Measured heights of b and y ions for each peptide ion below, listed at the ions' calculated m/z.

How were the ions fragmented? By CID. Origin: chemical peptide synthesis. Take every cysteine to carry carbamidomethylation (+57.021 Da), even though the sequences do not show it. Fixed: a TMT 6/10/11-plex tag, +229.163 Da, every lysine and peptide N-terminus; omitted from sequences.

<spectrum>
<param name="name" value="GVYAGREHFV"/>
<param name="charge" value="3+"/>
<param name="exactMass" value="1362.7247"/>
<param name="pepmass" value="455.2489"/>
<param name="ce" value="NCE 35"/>
<data>
<p mz="265.155" intensity="9" ann="y2"/>
<p mz="266.132" intensity="2" ann="y4^2"/>
<p mz="386.260" intensity="2" ann="b2"/>
<p mz="402.214" intensity="1" ann="y3"/>
<p mz="481.766" intensity="4" ann="b7^2"/>
<p mz="550.296" intensity="100" ann="b8^2"/>
<p mz="623.830" intensity="17" ann="b9^2"/>
<p mz="744.379" intensity="1" ann="y6"/>
</data>
</spectrum>

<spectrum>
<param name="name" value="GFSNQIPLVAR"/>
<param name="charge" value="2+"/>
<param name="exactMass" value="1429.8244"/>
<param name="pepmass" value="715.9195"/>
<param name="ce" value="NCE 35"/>
<data>
<p mz="246.156" intensity="3" ann="y2"/>
<p mz="287.192" intensity="8" ann="b1"/>
<p mz="345.224" intensity="1" ann="y3"/>
<p mz="434.260" intensity="16" ann="b2"/>
<p mz="458.309" intensity="3" ann="y4"/>
<p mz="521.292" intensity="7" ann="b3"/>
<p mz="555.361" intensity="56" ann="y5"/>
<p mz="572.827" intensity="4" ann="y10^2"/>
<p mz="635.335" intensity="16" ann="b4"/>
<p mz="668.445" intensity="12" ann="y6"/>
<p mz="763.394" intensity="64" ann="b5"/>
<p mz="796.504" intensity="10" ann="y7"/>
<p mz="876.478" intensity="100" ann="b6"/>
<p mz="910.547" intensity="14" ann="y8"/>
<p mz="973.530" intensity="3" ann="b7"/>
<p mz="997.579" intensity="25" ann="y9"/>
<p mz="1086.615" intensity="13" ann="b8"/>
<p mz="1144.647" intensity="11" ann="y10"/>
<p mz="1185.683" intensity="14" ann="b9"/>
<p mz="1256.720" intensity="15" ann="b10"/>
</data>
</spectrum>

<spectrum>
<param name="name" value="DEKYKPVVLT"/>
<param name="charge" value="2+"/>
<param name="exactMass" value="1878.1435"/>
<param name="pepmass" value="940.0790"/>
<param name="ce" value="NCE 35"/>
<data>
<p mz="345.197" intensity="3" ann="b1"/>
<p mz="474.240" intensity="2" ann="b2"/>
<p mz="528.339" intensity="1" ann="y5"/>
<p mz="676.413" intensity="38" ann="b5^2"/>
<p mz="703.463" intensity="6" ann="y8^2"/>
<p mz="724.939" intensity="5" ann="b6^2"/>
<p mz="767.984" intensity="20" ann="y9^2"/>
<p mz="774.474" intensity="47" ann="b7^2"/>
<p mz="824.008" intensity="100" ann="b8^2"/>
<p mz="831.498" intensity="6" ann="b3"/>
<p mz="880.550" intensity="52" ann="b9^2"/>
<p mz="885.597" intensity="4" ann="y6"/>
<p mz="994.561" intensity="5" ann="b4"/>
<p mz="1048.660" intensity="3" ann="y7"/>
<p mz="1351.819" intensity="7" ann="b5"/>
<p mz="1405.918" intensity="2" ann="y8"/>
<p mz="1534.961" intensity="2" ann="y9"/>
</data>
</spectrum>

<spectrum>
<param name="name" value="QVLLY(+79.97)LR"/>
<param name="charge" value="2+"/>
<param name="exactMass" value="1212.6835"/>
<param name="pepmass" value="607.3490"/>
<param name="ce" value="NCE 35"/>
<data>
<p mz="175.119" intensity="9" ann="y1"/>
<p mz="288.203" intensity="9" ann="y2"/>
<p mz="358.229" intensity="78" ann="b1"/>
<p mz="428.738" intensity="1" ann="y6^2"/>
<p mz="457.297" intensity="74" ann="b2"/>
<p mz="531.233" intensity="27" ann="y3"/>
<p mz="570.381" intensity="63" ann="b3"/>
<p mz="644.317" intensity="34" ann="y4"/>
<p mz="683.465" intensity="77" ann="b4"/>
<p mz="757.401" intensity="100" ann="y5"/>
<p mz="856.469" intensity="89" ann="y6"/>
<p mz="926.495" intensity="54" ann="b5"/>
<p mz="1039.579" intensity="53" ann="b6"/>
</data>
</spectrum>